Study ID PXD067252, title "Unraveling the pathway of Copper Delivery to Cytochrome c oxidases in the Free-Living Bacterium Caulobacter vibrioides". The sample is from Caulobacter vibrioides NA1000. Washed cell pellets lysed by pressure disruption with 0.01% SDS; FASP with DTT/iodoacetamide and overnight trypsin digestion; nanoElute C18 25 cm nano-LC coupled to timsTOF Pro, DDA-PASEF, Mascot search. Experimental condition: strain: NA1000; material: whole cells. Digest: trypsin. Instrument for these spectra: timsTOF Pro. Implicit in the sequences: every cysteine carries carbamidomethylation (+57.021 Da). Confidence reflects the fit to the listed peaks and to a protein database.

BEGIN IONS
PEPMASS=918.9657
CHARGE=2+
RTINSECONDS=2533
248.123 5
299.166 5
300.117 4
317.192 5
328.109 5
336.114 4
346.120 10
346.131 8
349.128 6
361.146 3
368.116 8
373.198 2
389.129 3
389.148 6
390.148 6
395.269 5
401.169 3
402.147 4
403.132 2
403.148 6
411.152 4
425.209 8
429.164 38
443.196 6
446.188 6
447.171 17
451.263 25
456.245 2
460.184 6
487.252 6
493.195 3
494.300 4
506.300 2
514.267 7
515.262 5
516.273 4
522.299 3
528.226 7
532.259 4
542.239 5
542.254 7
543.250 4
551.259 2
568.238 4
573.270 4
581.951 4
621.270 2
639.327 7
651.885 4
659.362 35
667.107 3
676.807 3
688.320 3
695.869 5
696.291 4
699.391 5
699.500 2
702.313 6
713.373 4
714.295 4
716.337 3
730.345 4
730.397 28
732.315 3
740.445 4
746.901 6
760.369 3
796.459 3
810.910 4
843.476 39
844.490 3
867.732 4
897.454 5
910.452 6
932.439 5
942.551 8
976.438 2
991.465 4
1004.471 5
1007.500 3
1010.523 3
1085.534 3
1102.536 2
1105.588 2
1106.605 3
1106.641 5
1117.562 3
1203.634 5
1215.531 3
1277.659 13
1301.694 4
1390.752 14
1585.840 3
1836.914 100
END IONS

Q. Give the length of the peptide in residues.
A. 16 amino acid residues.

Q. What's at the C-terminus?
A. Arginine, symbol R.

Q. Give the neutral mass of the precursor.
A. The expression (m/z − 1.00728) × 2 evaluates to 1835.917 Da.

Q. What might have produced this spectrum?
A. DTQ[+0.9840]TIGDYVLAHAYLR
Confidence in the match: confident, 98%
Next best: none

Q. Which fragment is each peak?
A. p+ at 1836.91 | y(7)+ at 843.48 | b(4)-H2O+ at 429.16 | y(5)+ at 659.36 | y(6)+ at 730.40 | y(3)+ at 451.26 | b(4)+ at 447.17 | y(12)+ at 1390.75 | y(11)+ at 1277.66 | b(3)+ at 346.12 | y(8)+ at 942.55 | y(11)++ at 639.33 | p-NH3++ at 910.45 | y(10)-NH3+ at 1203.63 | b(3)-H2O+ at 328.11 | b(5)-H2O+ at 542.24 | y(12)++ at 695.87 | y(6)-NH3+ at 713.37 | b(7)-H2O+ at 714.30 | internal GDY at 336.11 | y(14)++ at 810.91 | y(4)+ at 522.30 | b(7)+ at 732.32 | y(9)+ at 1105.59 | b(9)-H2O+ at 976.44

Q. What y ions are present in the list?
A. y3, y4, y5, y6, y7, y8, y9, y11, y12 and y14.

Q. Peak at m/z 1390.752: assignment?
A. The peak at m/z 1390.752 is assigned to y(12)+, which represents the last 12 residues (IGDYVLAHAYLR), charge 1+.